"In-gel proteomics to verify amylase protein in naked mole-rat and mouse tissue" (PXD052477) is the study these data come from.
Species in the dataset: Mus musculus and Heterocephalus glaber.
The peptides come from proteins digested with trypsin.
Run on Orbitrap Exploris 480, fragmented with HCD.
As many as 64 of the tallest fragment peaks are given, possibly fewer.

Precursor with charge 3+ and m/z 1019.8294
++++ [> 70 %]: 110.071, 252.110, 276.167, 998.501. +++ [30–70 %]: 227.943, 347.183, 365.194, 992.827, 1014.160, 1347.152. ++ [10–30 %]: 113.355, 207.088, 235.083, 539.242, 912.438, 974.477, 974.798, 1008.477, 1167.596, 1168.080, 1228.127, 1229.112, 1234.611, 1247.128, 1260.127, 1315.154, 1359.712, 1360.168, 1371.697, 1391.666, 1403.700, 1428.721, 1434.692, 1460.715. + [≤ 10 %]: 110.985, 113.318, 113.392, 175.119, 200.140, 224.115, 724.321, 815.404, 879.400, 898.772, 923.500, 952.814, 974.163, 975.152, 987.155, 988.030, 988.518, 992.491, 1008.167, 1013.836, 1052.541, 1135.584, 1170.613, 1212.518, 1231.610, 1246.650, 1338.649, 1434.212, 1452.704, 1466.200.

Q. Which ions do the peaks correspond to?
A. [(175.119, "y(1)"), (276.167, "y(2)"), (879.400, "y(7)"), (1234.611, "y(10)"), (923.500, "y(15)²⁺"), (1052.541, "y(17)²⁺"), (1167.596, "y(19)²⁺"), (1231.610, "y(20)²⁺"), (1260.127, "y(21)²⁺"), (1347.152, "y(22)²⁺"), (1403.700, "y(23)²⁺"), (1460.715, "y(24)²⁺"), (252.110, "b(2)"), (365.194, "b(3)"), (539.242, "b(4)"), (724.321, "b(6)"), (912.438, "b(15)²⁺"), (1391.666, "b(23)²⁺"), (815.404, "y(7)-CH4SO"), (1170.613, "y(10)-CH4SO"), (1135.584, "y(19)-CH4SO²⁺"), (1228.127, "y(21)-CH4SO²⁺"), (1315.154, "y(22)-CH4SO²⁺"), (1338.649, "y(22)-NH3²⁺"), (1371.697, "y(23)-CH4SO²⁺"), (1428.721, "y(24)-CH4SO²⁺"), (235.083, "b(2)-NH3"), (347.183, "b(3)-H2O"), (224.115, "a(2)"), (998.501, "precursor-CH4SO³⁺"), (1013.836, "precursor-H2O³⁺"), (1014.160, "precursor-NH3³⁺"), (110.071, "imm H")]

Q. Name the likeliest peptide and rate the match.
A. HNLC(pam)GQTEEEKIRVDILENQVM(ox)DTR, fairly confident

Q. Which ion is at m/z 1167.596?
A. The ion y(19)²⁺ accounts for m/z 1167.596: the last 19 residues (TEEEKIRVDILENQVMDTR), charge 2+.

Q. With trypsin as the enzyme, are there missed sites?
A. Count: 2. Location: after K11 and R13.

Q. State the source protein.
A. Glutathione S-transferase (LOC101705794, A0AAX6PK27, Heterocephalus glaber), residues 86 to 110.